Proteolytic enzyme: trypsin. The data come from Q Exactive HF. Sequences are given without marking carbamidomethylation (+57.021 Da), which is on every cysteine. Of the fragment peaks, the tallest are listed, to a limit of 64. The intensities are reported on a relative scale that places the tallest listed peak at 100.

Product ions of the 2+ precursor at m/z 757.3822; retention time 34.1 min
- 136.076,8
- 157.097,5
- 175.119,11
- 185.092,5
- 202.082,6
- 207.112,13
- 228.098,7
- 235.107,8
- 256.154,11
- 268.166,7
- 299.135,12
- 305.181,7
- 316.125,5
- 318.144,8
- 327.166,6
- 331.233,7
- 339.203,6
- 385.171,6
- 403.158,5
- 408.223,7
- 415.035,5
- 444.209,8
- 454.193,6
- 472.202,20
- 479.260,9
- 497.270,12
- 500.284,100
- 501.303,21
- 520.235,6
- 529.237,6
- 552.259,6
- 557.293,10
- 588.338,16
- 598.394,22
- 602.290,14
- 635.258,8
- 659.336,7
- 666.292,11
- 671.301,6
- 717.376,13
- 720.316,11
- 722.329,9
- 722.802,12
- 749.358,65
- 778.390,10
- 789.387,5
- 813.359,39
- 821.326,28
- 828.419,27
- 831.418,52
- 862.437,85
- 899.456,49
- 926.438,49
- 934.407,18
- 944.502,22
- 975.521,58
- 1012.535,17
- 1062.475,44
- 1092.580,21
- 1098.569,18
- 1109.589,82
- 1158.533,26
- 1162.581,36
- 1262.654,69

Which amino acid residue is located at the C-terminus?
K (lysine).

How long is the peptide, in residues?
14 residues.

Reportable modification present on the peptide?
No, there is none to report.

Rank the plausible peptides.
#1 AYTSFINESPVASK, very high, 99%

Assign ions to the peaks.
136.076 imm(Y) | 207.112 a2 | 235.107 b2 | 305.181 y3 | 318.144 b3-H2O | 501.303 y5 | 588.338 y6 | 717.376 y7 | 831.418 y8 | 944.502 y9
Likely also present: NSNSPLAAAADPLDR [z=2] - 175.119 y1 | 202.082 b2 | 316.125 b3 | 403.158 b4 | 500.284 y4 | 828.419 y8 | 899.456 y9 | 1012.535 y10 | 1109.589 y11